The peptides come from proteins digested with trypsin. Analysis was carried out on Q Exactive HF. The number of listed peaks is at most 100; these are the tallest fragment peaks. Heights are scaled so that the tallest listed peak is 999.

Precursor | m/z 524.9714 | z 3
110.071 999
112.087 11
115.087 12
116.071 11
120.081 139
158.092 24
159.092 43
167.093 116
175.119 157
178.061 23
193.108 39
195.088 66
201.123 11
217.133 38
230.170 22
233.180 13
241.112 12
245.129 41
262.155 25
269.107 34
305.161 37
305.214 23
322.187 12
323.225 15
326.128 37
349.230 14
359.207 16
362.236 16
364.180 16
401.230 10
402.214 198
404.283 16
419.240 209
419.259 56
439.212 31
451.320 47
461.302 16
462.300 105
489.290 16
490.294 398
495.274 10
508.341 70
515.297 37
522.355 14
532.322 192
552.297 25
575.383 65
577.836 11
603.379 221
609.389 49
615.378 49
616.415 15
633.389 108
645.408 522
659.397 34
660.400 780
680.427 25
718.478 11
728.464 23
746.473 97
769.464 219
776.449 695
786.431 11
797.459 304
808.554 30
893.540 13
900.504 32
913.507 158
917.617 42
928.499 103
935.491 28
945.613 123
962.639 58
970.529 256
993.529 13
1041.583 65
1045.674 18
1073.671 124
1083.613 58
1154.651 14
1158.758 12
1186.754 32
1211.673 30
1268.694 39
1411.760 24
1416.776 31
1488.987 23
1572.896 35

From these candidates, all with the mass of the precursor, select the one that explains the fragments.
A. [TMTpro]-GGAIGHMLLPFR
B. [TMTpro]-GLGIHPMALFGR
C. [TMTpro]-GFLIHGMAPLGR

The answer is A, [TMTpro]-GGAIGHMLLPFR.

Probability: 0.99
What each peak is:
  110.071 imm(H)
  112.087 imm(R-NH3)
  120.081 imm(F)
  158.092 y1-NH3
  167.093 int GH-CO
  175.119 y1
  195.088 int GH
  217.133 int PF-CO
  241.112 int HM-CO
  245.129 int PF
  269.107 int HM
  305.161 y2-NH3
  305.214 whole tag
  322.187 y2
  326.128 int GHM
  362.236 b1
  401.230 y3-H2O
  402.214 y3-NH3
  419.240 y3
  419.259 b2
  439.212 int IGHM
  462.300 a3
  490.294 b3
  495.274 int HMLL
  515.297 y4-NH3
  532.322 y4
  575.383 a4
  577.836 b9++
  603.379 b4
  645.408 y5
  660.400 b5
  769.464 a6
  776.449 y6
  797.459 b6
  900.504 a7
  913.507 y7
  928.499 b7
  970.529 y8
  1041.583 b8
  1083.613 y9
  1211.673 y11
  1572.896 p